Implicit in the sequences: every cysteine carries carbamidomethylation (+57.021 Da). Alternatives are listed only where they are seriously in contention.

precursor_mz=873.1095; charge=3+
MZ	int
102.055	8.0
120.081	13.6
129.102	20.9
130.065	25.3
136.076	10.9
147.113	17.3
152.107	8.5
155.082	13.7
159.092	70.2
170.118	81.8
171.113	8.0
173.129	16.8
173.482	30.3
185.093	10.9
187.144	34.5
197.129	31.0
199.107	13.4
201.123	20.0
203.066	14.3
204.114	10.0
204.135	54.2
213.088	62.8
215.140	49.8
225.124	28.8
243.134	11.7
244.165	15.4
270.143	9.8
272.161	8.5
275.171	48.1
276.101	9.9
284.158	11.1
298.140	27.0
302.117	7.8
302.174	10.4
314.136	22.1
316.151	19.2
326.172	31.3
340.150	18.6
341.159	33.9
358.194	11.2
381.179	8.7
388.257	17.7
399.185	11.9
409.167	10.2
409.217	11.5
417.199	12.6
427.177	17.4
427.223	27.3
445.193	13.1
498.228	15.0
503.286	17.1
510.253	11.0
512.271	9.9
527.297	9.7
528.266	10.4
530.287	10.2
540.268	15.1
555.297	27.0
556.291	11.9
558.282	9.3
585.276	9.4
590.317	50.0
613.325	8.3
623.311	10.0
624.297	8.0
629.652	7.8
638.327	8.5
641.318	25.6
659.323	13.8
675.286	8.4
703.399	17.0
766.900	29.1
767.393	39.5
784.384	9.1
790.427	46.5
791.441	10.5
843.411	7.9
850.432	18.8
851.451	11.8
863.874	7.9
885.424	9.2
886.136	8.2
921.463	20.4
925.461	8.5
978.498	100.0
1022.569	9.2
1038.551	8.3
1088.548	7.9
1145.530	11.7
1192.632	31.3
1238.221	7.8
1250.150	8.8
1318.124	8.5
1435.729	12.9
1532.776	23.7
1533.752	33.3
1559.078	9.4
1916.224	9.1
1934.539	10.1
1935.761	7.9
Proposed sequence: ELDSITPDITPGWK[+86.0368]GMSISDLAGK
ID confidence: highly likely
Elemental formula: C115H185N27O40S; Intensity explained: 52%; Bonds covered: 17 of 23; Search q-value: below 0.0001; Protein's organism: Mus musculus; Precursor neutral mass: 2616.307 Da; Order not shown by the fragments: E1-L2, D3-S4, P7-T10, G12-W13
Peak identities: 102.055 = a(1), 129.102 = y(1)-H2O, 147.113 = y(1), 159.092 = imm. W, 204.135 = y(2), 215.140 = a(2), 225.124 = b(2)-H2O, 243.134 = b(2), 275.171 = y(3), 276.101 = internal GMS, 284.158 = internal SIT-H2O, 298.140 = internal LDS-H2O, 302.174 = internal SIT, 314.136 = internal TPD, 316.151 = internal LDS, 326.172 = internal PDI, 340.150 = b(3)-H2O, 341.159 = internal PGW, 388.257 = y(4), 417.199 = a(4), 427.177 = b(4)-H2O, 445.193 = b(4), 503.286 = y(5), 530.287 = a(5), 540.268 = b(5)-H2O, 555.297 = internal PGWK[+86.0368], 558.282 = b(5), 590.317 = y(6), 641.318 = b(6)-H2O, 659.323 = b(6), 703.399 = y(7), 766.900 = y(14) 2+, 790.427 = y(8), 921.463 = y(9), 978.498 = y(10), 1192.632 = y(11), 1435.729 = y(13), 1532.776 = y(14)

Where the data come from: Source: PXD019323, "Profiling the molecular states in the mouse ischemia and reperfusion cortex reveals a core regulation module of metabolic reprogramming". organism=Mus musculus. For digestion, trypsin was used. Measured on Q Exactive Plus (HCD).